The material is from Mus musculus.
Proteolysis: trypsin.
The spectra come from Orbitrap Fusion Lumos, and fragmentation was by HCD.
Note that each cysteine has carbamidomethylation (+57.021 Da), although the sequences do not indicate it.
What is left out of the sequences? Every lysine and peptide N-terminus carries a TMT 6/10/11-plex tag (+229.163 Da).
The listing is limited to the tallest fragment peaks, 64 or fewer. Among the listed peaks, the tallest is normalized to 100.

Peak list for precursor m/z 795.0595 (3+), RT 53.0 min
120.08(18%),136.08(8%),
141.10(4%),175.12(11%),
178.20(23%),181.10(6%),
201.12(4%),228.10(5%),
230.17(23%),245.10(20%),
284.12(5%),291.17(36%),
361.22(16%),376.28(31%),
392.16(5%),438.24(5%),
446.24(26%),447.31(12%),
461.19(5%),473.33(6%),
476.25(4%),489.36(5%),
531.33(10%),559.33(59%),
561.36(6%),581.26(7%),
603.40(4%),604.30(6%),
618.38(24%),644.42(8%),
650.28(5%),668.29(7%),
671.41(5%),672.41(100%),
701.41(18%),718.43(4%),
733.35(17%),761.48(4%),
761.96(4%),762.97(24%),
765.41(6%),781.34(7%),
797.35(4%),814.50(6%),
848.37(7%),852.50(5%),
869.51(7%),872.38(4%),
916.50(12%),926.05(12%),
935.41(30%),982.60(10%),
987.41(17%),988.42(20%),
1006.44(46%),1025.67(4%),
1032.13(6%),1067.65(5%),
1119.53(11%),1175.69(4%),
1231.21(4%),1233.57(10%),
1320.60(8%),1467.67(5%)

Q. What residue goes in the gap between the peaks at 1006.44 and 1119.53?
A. Subtraction gives 113.09, which matches the residue mass of leucine or isoleucine (L/I) (113.08).

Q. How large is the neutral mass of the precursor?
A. 2382.157 Da, from (m/z − 1.00728) × 3.

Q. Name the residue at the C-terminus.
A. R = arginine.

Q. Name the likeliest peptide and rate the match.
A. SEIIPM(ox)FSNLASDEQDSVR
Posterior probability: 99%

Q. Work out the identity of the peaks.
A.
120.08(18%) [immonium F],136.08(8%) [?],
141.10(4%) [?],175.12(11%) [y1],
178.20(23%) [?],181.10(6%) [?],
201.12(4%) [?],228.10(5%) [?],
230.17(23%) [cleaved tag],245.10(20%) [internal PM(ox)],
284.12(5%) [?],291.17(36%) [?],
361.22(16%) [y3],376.28(31%) [?],
392.16(5%) [internal PM(ox)F],438.24(5%) [?],
446.24(26%) [b2],447.31(12%) [?],
461.19(5%) [?],473.33(6%) [?],
476.25(4%) [y4],489.36(5%) [?],
531.33(10%) [a3],559.33(59%) [b3],
561.36(6%) [?],581.26(7%) [?],
603.40(4%) [?],604.30(6%) [y5],
618.38(24%) [?],644.42(8%) [a4],
650.28(5%) [?],668.29(7%) [?],
671.41(5%) [?],672.41(100%) [b4],
701.41(18%) [?],718.43(4%) [?],
733.35(17%) [y6],761.48(4%) [?],
761.96(4%) [?],762.97(24%) [?],
765.41(6%) [?],781.34(7%) [?],
797.35(4%) [?],814.50(6%) [?],
848.37(7%) [y7],852.50(5%) [b6-CH4SO],
869.51(7%) [?],872.38(4%) [?],
916.50(12%) [b6],926.05(12%) [?],
935.41(30%) [y8],982.60(10%) [?],
987.41(17%) [?],988.42(20%) [?],
1006.44(46%) [y9],1025.67(4%) [?],
1032.13(6%) [?],1067.65(5%) [?],
1119.53(11%) [y10],1175.69(4%) [?],
1231.21(4%) [?],1233.57(10%) [y11],
1320.60(8%) [y12],1467.67(5%) [y13]

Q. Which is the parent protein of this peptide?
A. Serine/threonine-protein phosphatase 2A 65 kDa regulatory subunit A alpha isoform (Ppp2r1a, Q76MZ3), residues 203 to 221.